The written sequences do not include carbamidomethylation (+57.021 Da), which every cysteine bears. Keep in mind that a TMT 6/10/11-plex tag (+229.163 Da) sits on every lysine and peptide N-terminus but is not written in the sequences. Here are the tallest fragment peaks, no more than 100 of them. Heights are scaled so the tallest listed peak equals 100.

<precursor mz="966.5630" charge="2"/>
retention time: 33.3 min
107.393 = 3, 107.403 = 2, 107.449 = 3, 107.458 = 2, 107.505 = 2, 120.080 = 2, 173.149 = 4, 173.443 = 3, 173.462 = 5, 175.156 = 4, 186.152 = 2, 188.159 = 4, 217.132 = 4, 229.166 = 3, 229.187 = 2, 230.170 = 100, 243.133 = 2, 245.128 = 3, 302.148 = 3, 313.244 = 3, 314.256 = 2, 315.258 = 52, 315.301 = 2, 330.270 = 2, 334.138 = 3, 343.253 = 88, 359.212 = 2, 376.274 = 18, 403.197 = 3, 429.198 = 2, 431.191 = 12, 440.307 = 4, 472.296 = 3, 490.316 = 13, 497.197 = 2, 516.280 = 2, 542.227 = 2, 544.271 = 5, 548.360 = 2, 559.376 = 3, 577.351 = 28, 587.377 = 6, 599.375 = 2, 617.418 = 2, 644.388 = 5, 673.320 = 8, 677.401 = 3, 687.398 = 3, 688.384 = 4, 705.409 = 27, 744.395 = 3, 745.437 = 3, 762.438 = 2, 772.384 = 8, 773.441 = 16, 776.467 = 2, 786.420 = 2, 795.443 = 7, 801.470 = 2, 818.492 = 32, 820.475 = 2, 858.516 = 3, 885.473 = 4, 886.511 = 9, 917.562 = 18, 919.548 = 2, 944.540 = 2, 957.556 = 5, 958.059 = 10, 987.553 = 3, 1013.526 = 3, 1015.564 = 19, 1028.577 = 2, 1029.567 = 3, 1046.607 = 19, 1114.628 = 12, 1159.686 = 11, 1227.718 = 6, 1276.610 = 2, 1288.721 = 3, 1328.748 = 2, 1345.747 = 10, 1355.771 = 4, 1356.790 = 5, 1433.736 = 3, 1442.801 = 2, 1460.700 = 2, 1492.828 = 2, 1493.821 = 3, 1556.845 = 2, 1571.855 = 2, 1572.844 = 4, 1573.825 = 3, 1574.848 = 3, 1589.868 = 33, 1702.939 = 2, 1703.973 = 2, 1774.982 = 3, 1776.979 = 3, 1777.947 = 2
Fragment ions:
y1+: 376.274
y2+: 490.316
y3+: 577.351
y4+: 705.409
y5+: 818.492
y6+: 917.562
y7+: 1046.607
y8+: 1159.686
y9+: 1288.721
y10+: 1345.747
y11+: 1492.828
y12+: 1589.868
y12++: 795.443
b1+: 343.253
b2+: 440.307
b3+: 587.377
b4+: 644.388
b5+: 773.441
b6+: 886.511
b7+: 1015.564
b8+: 1114.628
b9+: 1227.718
b10+: 1355.771
b11+: 1442.801
b12+: 1556.845
y4-H2O+: 687.398
y4-NH3+: 688.384
y5-NH3+: 801.470
y7-H2O+: 1028.577
y7-NH3+: 1029.567
y12-H2O+: 1571.855
y12-NH3+: 1572.844
y12-H2O++: 786.420
a1+: 315.258
a3+: 559.376
prec-H2O++: 957.556
prec-NH3++: 958.059
int PF-CO: 217.132
int EI: 243.133
int PF: 245.128
int PFG: 302.148
int FGE: 334.138
int GEIE: 429.198
int PFGE: 431.191
int PFGEIE: 673.320
F immonium: 120.080
tag ion: 230.170
y11+ iso1: 1493.821
Interpretation: LPFGEIEVLQSNK
Match confidence: secure
PTMs: only the fixed ones
Elemental formula: C83[13C]8H148N18[15N]2O25
Calculated monoisotopic mass: 1931.1134 Da
Error: -1.0 ppm
Backbone bonds with an ion: 12 of 12
Observed mass: 1931.111 Da

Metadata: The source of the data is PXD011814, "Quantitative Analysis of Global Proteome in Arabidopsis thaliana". Sample source (organism): Arabidopsis thaliana. Recorded for this sample: material: seedling. Enzyme used for proteolysis: trypsin. Instrument: Q Exactive, HCD.